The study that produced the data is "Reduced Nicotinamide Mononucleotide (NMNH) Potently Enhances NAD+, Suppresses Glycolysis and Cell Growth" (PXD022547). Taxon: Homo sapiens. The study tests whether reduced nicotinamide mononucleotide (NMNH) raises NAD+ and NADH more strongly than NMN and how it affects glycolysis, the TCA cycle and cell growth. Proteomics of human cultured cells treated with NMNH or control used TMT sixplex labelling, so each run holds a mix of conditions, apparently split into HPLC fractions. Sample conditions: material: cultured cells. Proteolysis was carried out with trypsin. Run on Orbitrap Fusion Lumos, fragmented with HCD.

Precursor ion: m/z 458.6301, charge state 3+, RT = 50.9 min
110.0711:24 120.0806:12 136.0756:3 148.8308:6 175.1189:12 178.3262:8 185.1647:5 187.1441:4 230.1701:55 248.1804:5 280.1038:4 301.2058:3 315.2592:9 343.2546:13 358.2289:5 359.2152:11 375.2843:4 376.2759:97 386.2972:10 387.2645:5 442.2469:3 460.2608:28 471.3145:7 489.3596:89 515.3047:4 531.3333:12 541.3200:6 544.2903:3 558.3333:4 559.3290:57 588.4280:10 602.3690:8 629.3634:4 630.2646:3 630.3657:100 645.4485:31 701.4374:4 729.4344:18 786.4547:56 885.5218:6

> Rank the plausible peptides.
[TMT6plex]-ESILGGVLK[TMT6plex]
Conf.: secure, 99%
Not ruled out: nothing close

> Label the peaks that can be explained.
230.1701  tag ion
359.2152  b1
376.2759  y1
489.3596  y2
531.3333  a3
541.3200  b3-H2O
559.3290  b3
588.4280  y3
645.4485  y4
701.4374  a5
729.4344  b5
786.4547  b6
885.5218  b7

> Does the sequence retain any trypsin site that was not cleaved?
None present.

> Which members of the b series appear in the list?
b1, b3, b5, b6 and b7.

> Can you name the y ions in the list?
y1, y2, y3 and y4.